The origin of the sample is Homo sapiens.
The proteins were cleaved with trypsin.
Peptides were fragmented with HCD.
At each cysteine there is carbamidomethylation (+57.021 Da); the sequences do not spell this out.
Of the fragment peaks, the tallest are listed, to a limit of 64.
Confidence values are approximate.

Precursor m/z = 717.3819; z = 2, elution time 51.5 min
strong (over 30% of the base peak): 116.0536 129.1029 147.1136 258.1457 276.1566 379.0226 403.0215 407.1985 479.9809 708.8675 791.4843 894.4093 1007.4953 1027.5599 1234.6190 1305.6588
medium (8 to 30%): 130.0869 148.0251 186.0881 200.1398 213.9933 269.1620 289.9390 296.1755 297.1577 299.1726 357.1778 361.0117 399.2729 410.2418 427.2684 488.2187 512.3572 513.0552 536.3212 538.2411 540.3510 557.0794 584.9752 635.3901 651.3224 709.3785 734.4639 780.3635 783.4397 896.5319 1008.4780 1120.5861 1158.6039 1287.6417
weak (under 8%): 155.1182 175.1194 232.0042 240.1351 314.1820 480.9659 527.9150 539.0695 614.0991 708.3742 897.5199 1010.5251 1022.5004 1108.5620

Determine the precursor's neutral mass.
Applying (m/z − 1.00728) × 2 yields 1432.749 Da.

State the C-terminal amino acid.
Lysine [K].

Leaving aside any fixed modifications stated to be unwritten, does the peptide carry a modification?
No.

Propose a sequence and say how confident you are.
KANLINELMMEK (almost certain)

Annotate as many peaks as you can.
- 129.1029: y1-H2O
- 130.0869: y1-NH3
- 147.1136: y1
- 186.0881: internal AN
- 200.1398: b2
- 258.1457: y2-H2O
- 276.1566: y2
- 296.1755: b3-H2O
- 297.1577: b3-NH3
- 299.1726: internal ANL
- 314.1820: b3
- 357.1778: internal INE
- 399.2729: a4
- 407.1985: y3
- 410.2418: b4-NH3
- 427.2684: b4
- 488.2187: internal NELM
- 512.3572: a5
- 538.2411: y4
- 540.3510: b5
- 651.3224: y5
- 708.3742: precursor-H2O^2+
- 708.8675: precursor-NH3^2+
- 780.3635: y6
- 783.4397: b7
- 894.4093: y7
- 896.5319: b8
- 1007.4953: y8
- 1027.5599: b9
- 1120.5861: y9
- 1158.6039: b10
- 1234.6190: y10
- 1287.6417: b11
- 1305.6588: y11

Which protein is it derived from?
Protein phosphatase 1E (PPM1E, Q8WY54), residues 599 to 610.

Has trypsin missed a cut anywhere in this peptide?
After K1; 1 in total.

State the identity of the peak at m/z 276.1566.
You are looking at y2 at m/z 276.1566, which corresponds to the last 2 residues (EK), charge 1+.